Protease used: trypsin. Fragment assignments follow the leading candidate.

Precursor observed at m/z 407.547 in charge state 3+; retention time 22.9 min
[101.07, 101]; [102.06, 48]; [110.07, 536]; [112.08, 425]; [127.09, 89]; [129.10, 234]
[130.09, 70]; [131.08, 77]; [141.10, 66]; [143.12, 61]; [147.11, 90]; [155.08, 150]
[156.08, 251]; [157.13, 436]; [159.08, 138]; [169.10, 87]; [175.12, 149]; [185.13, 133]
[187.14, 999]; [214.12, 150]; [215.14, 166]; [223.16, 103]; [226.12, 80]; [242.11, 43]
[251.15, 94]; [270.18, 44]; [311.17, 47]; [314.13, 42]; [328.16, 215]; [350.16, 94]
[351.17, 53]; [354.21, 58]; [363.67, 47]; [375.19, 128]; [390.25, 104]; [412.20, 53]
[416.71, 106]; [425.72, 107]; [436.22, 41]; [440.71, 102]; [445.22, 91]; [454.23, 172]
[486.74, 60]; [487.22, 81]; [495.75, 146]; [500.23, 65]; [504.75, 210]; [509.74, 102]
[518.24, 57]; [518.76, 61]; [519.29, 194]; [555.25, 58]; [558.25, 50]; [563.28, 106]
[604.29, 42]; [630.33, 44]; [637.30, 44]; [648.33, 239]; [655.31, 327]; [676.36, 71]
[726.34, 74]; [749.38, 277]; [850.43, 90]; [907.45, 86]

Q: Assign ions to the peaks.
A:
Imm-H	110.07
y1	156.08
a2	157.13
b2	185.13
int(GPA)	226.12
int(K(+27.99)GP)	311.17
y6++	328.16
y3	350.16
y7++	363.67
y8++	412.20
y9++	440.71
y4	487.22
int(PAHGH)	500.23
y10++	518.76
y5	558.25
y6	655.31
y7	726.34

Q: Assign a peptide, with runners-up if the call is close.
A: ALK(+27.99)GPAPAHGHH, very likely